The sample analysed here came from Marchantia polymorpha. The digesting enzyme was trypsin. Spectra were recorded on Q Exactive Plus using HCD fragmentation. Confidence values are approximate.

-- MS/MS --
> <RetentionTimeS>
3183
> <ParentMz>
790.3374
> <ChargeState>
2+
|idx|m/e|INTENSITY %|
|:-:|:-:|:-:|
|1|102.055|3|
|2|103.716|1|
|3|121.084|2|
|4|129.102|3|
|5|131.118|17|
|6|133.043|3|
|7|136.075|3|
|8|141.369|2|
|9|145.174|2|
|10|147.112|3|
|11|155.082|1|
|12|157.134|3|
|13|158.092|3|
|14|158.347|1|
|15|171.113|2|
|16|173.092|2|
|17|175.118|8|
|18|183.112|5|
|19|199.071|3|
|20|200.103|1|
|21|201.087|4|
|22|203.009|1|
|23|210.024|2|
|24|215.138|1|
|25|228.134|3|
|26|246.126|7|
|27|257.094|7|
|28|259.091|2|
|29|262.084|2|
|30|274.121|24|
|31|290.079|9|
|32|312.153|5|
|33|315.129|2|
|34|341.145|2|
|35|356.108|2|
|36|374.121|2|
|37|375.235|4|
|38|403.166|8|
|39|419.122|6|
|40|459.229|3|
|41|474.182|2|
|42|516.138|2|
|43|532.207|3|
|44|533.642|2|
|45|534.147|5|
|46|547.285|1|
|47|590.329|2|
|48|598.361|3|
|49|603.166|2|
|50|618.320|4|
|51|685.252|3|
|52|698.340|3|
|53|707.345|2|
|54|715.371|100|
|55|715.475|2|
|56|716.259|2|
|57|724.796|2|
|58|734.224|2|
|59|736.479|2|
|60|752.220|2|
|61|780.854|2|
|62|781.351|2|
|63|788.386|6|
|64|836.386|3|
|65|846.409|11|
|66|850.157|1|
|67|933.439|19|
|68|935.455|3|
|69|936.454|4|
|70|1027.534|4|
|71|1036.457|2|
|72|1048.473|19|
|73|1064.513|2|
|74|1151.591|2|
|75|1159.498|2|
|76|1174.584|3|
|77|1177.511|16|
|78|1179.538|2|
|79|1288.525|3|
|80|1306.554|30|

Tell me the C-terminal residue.
R (arginine).

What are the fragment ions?
175.118 y(1)
375.235 y(3)
618.320 y(6)
715.371 y(7)
846.409 y(8)
933.439 y(9)
1048.473 y(10)
1177.511 y(11)
1306.554 y(12)
274.121 b(2)
403.166 b(3)
532.207 b(4)
158.092 y(1)-NH3
698.340 y(7)-NH3
1159.498 y(11)-H2O
724.796 y(13)-H2O²⁺
716.259 b(6)-H2O
246.126 a(2)
155.082 PG internal
259.091 EE internal
262.084 C[Carbamidomethyl]E-CO internal
290.079 C[Carbamidomethyl]E internal
341.145 PGGE internal
356.108 EED-H2O internal
374.121 EED internal
419.122 C[Carbamidomethyl]EE internal
534.147 C[Carbamidomethyl]EED internal
102.055 Imm-E
133.043 Imm-C(cam)

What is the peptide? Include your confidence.
#1 LC[Carbamidomethyl]EEDSMPGGESLR (confidence 99%)

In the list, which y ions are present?
y1, y3, y6, y7, y8, y9, y10, y11 and y12.

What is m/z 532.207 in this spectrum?
You are looking at b(4) at m/z 532.207, which corresponds to the first 4 residues (LCEE), charge 1+.